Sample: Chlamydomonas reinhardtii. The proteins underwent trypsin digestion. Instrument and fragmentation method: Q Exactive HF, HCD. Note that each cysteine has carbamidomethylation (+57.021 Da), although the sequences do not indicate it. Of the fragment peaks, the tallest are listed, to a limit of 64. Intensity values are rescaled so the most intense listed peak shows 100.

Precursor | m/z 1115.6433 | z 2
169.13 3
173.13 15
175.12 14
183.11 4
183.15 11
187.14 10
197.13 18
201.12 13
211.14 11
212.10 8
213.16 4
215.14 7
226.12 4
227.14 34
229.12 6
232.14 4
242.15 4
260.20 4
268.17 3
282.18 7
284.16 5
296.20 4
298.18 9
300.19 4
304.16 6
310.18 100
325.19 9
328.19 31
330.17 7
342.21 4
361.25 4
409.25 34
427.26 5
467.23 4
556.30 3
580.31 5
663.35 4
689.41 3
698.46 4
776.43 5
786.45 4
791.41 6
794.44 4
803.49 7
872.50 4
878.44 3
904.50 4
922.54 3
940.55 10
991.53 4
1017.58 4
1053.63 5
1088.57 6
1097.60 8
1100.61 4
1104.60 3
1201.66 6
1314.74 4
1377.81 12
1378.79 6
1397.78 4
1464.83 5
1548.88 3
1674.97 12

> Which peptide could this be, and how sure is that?
1) [+42.0106]-ALTVEPLSPNLLHTDLLTIK	0.99

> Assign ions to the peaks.
ion	m/z
TV-CO internal	173.13
TV-H2O internal	183.11
PL-CO internal	183.15
LT-CO internal	187.14
LT-H2O internal	197.13
TV internal	201.12
PL internal	211.14
PN internal	212.10
LT internal	215.14
b2	227.14
VE internal	229.12
y2	260.20
PLS internal	298.18
a3	300.19
b3-H2O	310.18
PNL internal	325.19
b3	328.19
TVE internal	330.17
y3	361.25
b4-H2O	409.25
b4	427.26
LHTD internal	467.23
b5	556.30
y12++	689.41
y7	803.49
y8-H2O	922.54
y8	940.55
y9	1053.63
y12	1377.81
y15	1674.97